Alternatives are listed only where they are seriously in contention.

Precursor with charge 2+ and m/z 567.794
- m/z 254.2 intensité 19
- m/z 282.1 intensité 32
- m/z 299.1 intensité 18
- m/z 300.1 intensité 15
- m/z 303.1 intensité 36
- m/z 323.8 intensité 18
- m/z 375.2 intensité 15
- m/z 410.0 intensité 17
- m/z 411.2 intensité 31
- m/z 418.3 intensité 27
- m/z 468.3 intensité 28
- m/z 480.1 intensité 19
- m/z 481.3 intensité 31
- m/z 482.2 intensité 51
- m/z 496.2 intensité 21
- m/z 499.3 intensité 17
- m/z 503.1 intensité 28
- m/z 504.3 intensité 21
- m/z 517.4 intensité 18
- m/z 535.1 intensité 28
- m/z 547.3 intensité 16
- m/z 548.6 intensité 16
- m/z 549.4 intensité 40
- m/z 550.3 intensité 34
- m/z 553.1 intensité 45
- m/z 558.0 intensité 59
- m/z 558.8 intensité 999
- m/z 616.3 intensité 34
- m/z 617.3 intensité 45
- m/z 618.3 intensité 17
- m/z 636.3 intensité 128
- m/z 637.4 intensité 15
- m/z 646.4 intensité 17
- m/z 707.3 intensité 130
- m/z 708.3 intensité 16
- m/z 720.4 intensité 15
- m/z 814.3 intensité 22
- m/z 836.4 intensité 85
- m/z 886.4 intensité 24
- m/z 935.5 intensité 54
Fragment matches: 303.1 = y3 +GVK, 418.3 = y4 +D, 636.3 = y6 +AF, 707.3 = y7 +A, 836.4 = y8 +E, 935.5 = y9 +V, 468.3 = y9++, 499.3 = b5, 282.1 = b3-NH3, 411.2 = b4-NH3, 481.3 = b5-H2O, 482.2 = b5-NH3, 814.3 = b8-H2O, 558.8 = p-H2O++, 637.4 = y6 isotope, 708.3 = y7 isotope
Best candidate: QAVEAAFDGVK
Confidence in the match: almost certain, 99%
Other candidates: -
Chemical formula: C50H79N13O17
Calculated monoisotopic mass: 1133.5717 Da
Intensity explained: 74%
Bonds covered: 6 of 10
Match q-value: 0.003
Precursor neutral mass: 1133.573 Da
Residues the ladder does not order: Q1-A2, A6-F7, G9-K11

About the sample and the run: Peptides were produced with trypsin as the protease. MS instrument: LTQ Orbitrap Velos | fragmentation: CID. MS2 resolution: low (0.5 m/z tolerance).